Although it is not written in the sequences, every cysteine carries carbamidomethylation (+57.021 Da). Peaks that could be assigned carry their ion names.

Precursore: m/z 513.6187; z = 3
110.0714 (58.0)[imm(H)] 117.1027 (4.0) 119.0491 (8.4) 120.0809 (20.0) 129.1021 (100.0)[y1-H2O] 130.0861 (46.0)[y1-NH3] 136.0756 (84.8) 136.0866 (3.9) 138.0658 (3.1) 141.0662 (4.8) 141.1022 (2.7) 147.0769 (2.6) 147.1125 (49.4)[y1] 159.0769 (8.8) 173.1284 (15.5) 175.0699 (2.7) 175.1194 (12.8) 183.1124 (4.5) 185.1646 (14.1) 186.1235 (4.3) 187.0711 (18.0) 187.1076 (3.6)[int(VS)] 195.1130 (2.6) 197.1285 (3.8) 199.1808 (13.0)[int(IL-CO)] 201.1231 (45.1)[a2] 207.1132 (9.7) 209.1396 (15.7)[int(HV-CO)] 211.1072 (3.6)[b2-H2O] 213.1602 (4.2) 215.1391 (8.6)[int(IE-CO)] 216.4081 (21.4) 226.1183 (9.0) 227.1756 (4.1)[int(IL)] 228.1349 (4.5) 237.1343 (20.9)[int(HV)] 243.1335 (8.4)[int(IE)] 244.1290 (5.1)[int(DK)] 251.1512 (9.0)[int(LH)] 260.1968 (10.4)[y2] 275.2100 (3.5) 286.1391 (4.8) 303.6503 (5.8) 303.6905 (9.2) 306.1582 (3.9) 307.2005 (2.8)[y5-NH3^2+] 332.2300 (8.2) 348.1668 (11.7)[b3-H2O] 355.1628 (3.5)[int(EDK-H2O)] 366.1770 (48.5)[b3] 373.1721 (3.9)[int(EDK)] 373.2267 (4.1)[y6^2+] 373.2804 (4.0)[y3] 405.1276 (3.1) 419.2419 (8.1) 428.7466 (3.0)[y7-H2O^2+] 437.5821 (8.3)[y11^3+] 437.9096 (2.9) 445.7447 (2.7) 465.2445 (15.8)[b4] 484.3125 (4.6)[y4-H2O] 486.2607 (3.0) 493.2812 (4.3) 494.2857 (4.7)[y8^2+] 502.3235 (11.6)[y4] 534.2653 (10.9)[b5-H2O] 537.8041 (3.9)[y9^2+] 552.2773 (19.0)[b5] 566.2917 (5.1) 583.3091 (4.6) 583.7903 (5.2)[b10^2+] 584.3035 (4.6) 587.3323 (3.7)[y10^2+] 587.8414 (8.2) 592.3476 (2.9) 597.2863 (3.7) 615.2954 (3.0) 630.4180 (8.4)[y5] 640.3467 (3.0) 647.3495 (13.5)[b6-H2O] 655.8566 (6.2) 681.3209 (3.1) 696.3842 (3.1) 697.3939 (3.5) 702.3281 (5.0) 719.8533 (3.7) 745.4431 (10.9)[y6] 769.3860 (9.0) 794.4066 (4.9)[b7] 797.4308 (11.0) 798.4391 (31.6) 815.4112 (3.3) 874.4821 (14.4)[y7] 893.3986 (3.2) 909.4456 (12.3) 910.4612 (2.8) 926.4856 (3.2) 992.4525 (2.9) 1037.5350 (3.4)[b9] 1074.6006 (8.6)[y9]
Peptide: DLHVSIEDKEILK
Match probability: 0.99
Mods: none | Formula: C68H115N17O23 | Mass error: -0.6 ppm | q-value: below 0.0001 | Protein match: Fe-S cluster assembly ATPase SufC (sufC, A0AAX1K0V3) | Protein positions: 8-20 | Organism: Streptococcus mutans | Neutral mass: 1537.834 Da | Order not shown by the fragments: D1-L2

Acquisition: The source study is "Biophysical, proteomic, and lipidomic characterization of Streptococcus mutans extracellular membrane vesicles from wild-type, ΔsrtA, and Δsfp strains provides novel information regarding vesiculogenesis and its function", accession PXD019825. The material is from Streptococcus mutans serotype C. Experimental condition: material: cytoplasmic membrane; medium: Terleckyj defined medium; genotype: wild type. Proteolysis was carried out with trypsin. Data acquired on Q Exactive HF.